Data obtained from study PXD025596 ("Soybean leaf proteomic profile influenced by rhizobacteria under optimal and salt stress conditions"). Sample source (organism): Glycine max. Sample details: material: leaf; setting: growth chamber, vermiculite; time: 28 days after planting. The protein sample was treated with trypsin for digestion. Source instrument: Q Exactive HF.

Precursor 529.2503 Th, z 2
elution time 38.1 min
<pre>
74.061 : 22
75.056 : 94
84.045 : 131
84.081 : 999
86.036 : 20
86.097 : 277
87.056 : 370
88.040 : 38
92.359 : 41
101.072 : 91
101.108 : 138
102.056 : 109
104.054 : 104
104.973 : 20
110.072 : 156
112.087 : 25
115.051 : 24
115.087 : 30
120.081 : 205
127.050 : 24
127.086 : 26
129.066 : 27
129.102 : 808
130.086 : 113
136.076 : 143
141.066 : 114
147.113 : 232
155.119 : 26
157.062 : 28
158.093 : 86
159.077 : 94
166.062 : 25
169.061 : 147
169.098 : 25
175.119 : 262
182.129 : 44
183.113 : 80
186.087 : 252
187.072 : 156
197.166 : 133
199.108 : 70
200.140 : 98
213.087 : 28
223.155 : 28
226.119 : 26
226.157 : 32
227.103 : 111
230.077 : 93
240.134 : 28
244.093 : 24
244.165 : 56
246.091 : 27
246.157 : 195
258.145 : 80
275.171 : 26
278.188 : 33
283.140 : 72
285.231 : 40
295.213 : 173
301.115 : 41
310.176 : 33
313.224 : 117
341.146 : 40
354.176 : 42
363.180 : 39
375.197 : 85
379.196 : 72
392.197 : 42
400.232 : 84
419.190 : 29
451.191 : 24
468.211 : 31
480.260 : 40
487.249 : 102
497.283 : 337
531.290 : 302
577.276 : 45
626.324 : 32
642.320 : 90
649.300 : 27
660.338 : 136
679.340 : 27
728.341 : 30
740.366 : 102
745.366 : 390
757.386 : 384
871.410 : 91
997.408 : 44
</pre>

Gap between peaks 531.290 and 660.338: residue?
That is a gap of 129.048, so it matches glutamate (E) (residue mass 129.043).

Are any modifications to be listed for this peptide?
None.

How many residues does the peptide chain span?
10 residues in total.

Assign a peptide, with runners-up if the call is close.
ADNPEGVEAR
Match confidence: firm

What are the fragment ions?
175.119,y1
246.157,y2
375.197,y3
531.290,y5
660.338,y6
757.386,y7
379.196,y7²⁺
187.072,b2
301.115,b3
158.093,y1-NH3
642.320,y6-H2O
740.366,y7-NH3
169.061,b2-H2O
159.077,a2
341.146,int(NPE)
84.045,imm E-H2O
87.056,imm N
88.040,imm D
102.056,imm E
112.087,imm R-NH3
Probable co-eluting peptide: KAIPANANMK (2+, m/z 529.30): y1 147.113, b2 200.140, b3 313.224, y3 392.197, y5 577.276, y7 745.366